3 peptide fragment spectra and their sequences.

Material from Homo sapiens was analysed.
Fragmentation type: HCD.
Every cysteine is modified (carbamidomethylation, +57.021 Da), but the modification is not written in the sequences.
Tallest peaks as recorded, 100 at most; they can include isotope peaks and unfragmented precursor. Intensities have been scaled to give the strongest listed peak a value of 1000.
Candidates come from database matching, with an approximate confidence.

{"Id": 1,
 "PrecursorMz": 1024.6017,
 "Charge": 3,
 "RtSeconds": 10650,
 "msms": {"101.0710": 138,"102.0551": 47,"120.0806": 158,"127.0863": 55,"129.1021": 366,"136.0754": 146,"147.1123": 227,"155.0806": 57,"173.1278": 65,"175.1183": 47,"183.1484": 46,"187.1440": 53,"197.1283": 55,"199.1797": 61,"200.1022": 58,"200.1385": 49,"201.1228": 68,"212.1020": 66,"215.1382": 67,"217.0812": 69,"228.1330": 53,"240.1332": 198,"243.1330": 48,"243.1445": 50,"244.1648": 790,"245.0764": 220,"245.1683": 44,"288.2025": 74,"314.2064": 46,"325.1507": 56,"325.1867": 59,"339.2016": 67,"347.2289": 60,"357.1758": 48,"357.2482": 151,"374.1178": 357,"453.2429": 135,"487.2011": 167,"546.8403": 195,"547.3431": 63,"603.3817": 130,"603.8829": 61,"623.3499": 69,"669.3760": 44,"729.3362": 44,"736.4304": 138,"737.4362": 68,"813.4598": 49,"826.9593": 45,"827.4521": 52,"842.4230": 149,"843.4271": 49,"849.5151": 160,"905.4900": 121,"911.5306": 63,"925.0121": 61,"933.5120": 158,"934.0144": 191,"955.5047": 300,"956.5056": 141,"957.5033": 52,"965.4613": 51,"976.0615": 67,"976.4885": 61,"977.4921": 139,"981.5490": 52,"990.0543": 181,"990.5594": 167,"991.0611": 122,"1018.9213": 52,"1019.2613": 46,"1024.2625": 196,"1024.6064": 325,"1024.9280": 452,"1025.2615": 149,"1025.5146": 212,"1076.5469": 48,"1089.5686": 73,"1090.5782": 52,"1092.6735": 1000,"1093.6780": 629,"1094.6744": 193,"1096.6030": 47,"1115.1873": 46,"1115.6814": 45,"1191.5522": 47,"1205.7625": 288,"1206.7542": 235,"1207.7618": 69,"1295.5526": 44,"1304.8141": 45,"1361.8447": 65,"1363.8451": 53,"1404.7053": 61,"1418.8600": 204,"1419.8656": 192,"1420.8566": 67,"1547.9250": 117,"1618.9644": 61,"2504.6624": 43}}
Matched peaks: 147.1123: y1 +K, 244.1648: y2 +P, 357.2482: y3 +L, 1092.6735: y10, 546.8403: y10(2+), 1205.7625: y11 +L, 603.3817: y11(2+), 1304.8141: y12 +V, 1361.8447: y13 +G, 1418.8600: y14 +G, 1115.1873: y22(2+), 245.0764: b2 +DE, 374.1178: b3 +E, 487.2011: b4 +L, 729.3362: b6 +NK, 842.4230: b7 +L, 955.5047: b8 +L, 826.9593: b15(2+), 933.5120: b18(2+) +GGV, 990.0543: b19(2+) +L, 129.1021: y1-H2O, 925.0121: b18-NH3(2+), 981.5490: b19-NH3(2+), 217.0812: a2, 1024.2625: p(3+), 173.1278: int. VT-CO, 187.1440: int. TI-CO, 197.1283: int. TI-H2O, 200.1022: int. AQ, 200.1385: int. LN-CO, 201.1228: int. VT, 212.1020: int. PN, 215.1382: int. TI, 228.1330: int. LN, 243.1330: int. EL, 243.1445: int. NK, 314.2064: int. VTI, 325.1867: int. LPN, 357.1758: int. ELN, 453.2429: int. PNIQ, 623.3499: int. PNIQAV, 101.0710: imm Q, 102.0551: imm E, 245.1683: y2 13C, 547.3431: y10(2+) 13C, 603.8829: y11(2+) 13C, 843.4271: b7 13C, 934.0144: b18(2+) 13C, 956.5056: b8 13C, 957.5033: b8 13C2, 990.5594: b19(2+) 13C, 991.0611: b19(2+) 13C2, 1093.6780: y10 13C, 1094.6744: y10 13C2, 1115.6814: y22(2+) 13C, 1419.8656: y14 13C
Peptide matches: {"DEELNKLLGKVTIAQGGVLPNIQAVLLPK selected as M+1": "90%"}
Chemical formula: C139H240N36O41

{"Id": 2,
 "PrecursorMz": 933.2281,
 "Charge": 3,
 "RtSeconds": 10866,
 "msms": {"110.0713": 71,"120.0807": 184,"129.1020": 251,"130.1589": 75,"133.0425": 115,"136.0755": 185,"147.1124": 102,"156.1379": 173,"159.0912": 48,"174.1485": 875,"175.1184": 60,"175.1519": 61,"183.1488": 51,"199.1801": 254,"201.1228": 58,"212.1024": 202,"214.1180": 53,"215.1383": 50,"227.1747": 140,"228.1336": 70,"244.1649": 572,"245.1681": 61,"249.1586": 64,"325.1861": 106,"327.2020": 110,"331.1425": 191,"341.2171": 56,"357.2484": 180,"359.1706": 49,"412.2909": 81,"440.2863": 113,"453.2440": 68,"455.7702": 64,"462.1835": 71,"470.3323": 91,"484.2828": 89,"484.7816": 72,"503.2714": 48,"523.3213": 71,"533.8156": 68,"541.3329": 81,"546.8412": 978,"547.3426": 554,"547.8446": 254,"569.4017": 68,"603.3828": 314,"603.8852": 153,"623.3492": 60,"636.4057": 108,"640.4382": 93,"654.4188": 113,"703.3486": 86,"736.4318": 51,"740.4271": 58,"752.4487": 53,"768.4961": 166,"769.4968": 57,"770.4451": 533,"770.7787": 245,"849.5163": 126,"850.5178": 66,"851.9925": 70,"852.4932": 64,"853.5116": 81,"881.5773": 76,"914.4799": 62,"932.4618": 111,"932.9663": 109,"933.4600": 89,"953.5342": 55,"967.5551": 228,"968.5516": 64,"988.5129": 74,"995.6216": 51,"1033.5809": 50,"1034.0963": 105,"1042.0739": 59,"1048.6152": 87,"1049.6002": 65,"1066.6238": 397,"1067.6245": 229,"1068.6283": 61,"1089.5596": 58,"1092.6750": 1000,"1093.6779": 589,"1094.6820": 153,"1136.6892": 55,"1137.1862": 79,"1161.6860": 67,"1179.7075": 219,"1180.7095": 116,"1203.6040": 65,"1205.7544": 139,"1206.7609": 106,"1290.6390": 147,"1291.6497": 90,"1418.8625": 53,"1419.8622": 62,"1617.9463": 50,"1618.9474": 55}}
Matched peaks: 147.1124: y1 +K, 244.1649: y2 +P, 357.2484: y3 +L, 470.3323: y4 +L, 569.4017: y5 +V, 640.4382: y6 +A, 768.4961: y7 +Q, 881.5773: y8 +I, 995.6216: y9 +N, 1092.6750: y10 +P, 546.8412: y10(2+), 1205.7544: y11 +L, 603.3828: y11(2+), 1418.8625: y14 +GGV, 129.1020: y1-H2O, 1049.6002: b10-H2O, 214.1180: int. GGV, 228.1336: int. LGG, 325.1861: int. LPN, 327.2020: int. LGGV, 341.2171: int. LLGG, 412.2909: int. KLLG, 453.2440: int. PNIQ, 623.3492: int. PNIQAV, 245.1681: y2 13C, 547.3426: y10(2+) 13C, 547.8446: y10(2+) 13C2, 603.8852: y11(2+) 13C, 769.4968: y7 13C, 1093.6779: y10 13C, 1094.6820: y10 13C2, 1206.7609: y11 13C, 1419.8622: y14 13C
Peptide matches: {"[Acetyl]-ELNKLLGGVTIAQGGVLPNIQAVLLPK": "90%"}
Chemical formula: C128H221N33O36

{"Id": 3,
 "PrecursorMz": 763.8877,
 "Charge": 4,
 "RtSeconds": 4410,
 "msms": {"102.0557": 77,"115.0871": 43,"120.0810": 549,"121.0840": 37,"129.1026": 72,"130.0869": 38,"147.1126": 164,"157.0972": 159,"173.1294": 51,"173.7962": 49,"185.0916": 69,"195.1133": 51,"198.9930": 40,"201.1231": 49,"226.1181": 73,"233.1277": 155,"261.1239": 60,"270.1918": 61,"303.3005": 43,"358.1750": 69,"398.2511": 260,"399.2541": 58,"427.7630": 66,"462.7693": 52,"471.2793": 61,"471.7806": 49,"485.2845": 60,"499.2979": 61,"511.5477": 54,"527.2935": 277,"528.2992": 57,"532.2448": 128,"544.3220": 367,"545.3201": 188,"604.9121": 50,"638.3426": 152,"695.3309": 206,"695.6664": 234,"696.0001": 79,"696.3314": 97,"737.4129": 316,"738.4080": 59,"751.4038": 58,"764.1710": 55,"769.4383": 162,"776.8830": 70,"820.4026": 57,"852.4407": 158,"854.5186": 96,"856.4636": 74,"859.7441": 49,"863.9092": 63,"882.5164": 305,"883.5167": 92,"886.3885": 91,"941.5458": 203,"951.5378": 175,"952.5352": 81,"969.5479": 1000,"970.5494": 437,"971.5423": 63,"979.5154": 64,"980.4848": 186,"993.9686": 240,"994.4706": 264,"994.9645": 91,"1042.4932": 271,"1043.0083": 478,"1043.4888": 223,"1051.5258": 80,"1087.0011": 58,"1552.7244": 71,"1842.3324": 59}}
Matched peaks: 147.1126: y1 +K, 638.3426: y5, 737.4129: y6 +V, 852.4407: y7 +D, 980.4848: y8 +Q, 1051.5258: y9 +A, 776.8830: y13(2+), 820.4026: y14(2+) +S, 863.9092: y15(2+) +S, 993.9686: y17(2+) +PY, 1042.4932: y18(2+) +P, 695.3309: y18(3+), 769.4383: b6, 882.5164: b7 +L, 969.5479: b8 +S, 485.2845: b8(2+), 129.1026: y1-H2O, 130.0869: y1-NH3, 951.5378: b8-H2O, 854.5186: a7, 941.5458: a8, 157.0972: int. VG, 173.1294: int. LS-CO, 185.0916: int. SP, 195.1133: int. PP, 201.1231: int. LS, 226.1181: int. PQ, 233.1277: int. PY-CO, 261.1239: int. PY, 270.1918: int. RL, 358.1750: int. PPY, 398.2511: int. RLQ, 527.2935: int. RLQE, 102.0557: imm E, 120.0810: imm F, 121.0840: imm F 13C, 399.2541: int. RLQ 13C, 528.2992: int. RLQE 13C, 695.6664: y18(3+) 13C, 696.0001: y18(3+) 13C2, 696.3314: y18(3+) 13C3, 883.5167: b7 13C, 952.5352: b8-H2O 13C, 970.5494: b8 13C, 994.4706: y17(2+) 13C, 994.9645: y17(2+) 13C2
Peptide matches: {"[Carbamyl]-ARLQEKLSPPYSSPQEFAQDVGRMFK": "99%"}
Chemical formula: C135H210N38O41S